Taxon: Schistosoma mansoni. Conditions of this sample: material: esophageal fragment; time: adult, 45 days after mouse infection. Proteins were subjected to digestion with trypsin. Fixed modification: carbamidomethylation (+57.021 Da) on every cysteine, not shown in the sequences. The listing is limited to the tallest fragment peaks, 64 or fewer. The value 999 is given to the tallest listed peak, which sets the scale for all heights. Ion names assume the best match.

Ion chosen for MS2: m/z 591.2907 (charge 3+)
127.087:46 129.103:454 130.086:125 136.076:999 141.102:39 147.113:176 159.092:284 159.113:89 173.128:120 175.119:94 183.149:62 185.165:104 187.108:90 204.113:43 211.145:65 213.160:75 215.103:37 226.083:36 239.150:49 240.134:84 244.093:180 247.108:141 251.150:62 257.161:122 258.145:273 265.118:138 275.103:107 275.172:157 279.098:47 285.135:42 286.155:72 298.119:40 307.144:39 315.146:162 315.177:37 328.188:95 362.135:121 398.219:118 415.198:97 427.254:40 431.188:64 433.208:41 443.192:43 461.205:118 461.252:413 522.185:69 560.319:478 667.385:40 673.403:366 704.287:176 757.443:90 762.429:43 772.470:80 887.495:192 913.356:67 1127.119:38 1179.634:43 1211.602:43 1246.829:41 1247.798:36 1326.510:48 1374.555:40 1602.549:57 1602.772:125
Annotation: imm Y = 136.076, y4 = 560.319, y1-H2O = 129.103, y3 = 461.252, y5 = 673.403, imm W = 159.092, y2-NH3 = 258.145, y7 = 887.495, internal NE = 244.093, b6-H2O = 704.287, y1 = 147.113, internal WQ = 315.146, y2 = 275.172, a2 = 265.118, y1-NH3 = 130.086, y2-H2O = 257.161, b3-H2O = 362.135, b4-H2O = 461.205, b2-H2O = 275.103, internal VL-CO = 185.165, internal DVL = 328.188, internal SV = 187.108, internal SV-CO = 159.113, y6 = 772.470, internal VL = 213.160, internal VW = 286.155, internal NEYD = 522.185, internal YD = 279.098, internal DVLV = 427.254, internal DV = 215.103, internal NE-H2O = 226.083
Putative IDs: {"EYSVNEYDVLVWQK": 0.99}
Modifications: none | Molecular formula: C82H118N18O26 | Theoretical neutral mass: 1770.8465 Da | Intensity explained: 74% | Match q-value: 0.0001 | Protein match: DUF3421 domain-containing protein (A0A3Q0KSA4) | Residues: 141-154 | Protein's organism: Schistosoma mansoni